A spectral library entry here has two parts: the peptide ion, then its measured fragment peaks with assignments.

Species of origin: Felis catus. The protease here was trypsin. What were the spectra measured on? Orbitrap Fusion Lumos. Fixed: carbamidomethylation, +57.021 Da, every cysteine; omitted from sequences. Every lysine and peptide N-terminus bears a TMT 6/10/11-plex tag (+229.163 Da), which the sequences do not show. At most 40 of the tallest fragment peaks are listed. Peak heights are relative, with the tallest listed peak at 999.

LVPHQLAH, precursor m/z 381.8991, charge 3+
101.071 / 50 "Q immonium"
110.071 / 541 "H immonium"
156.077 / 466 "y1"
166.061 / 25
196.144 / 36
197.128 / 27 "internal VP"
207.124 / 33 "internal PH-28"
209.103 / 44 "y2-18"
214.155 / 31
224.139 / 32
227.114 / 144 "y2"
230.170 / 188 "tag ion"
235.119 / 76 "internal PH"
266.125 / 61 "internal HQ"
295.176 / 26
303.161 / 28 "y5^2"
313.187 / 32 "internal QLA"
315.259 / 171 "a1"
324.723 / 84
338.721 / 92 "b4^2"
340.198 / 42 "y3"
342.251 / 27
343.254 / 603 "b1"
347.234 / 115
361.198 / 35
363.177 / 36 "internal PHQ"
379.209 / 28 "internal HQL"
388.753 / 30
402.750 / 101 "b5^2"
414.327 / 116 "a2"
436.781 / 44
441.320 / 48
442.322 / 999 "b2"
450.246 / 67 "y4-18"
451.229 / 76 "y4-17"
468.256 / 26 "y4"
539.375 / 61 "b3"
605.315 / 25 "y5"
648.438 / 33 "a4"
676.433 / 117 "b4"
Est. probability: 0.99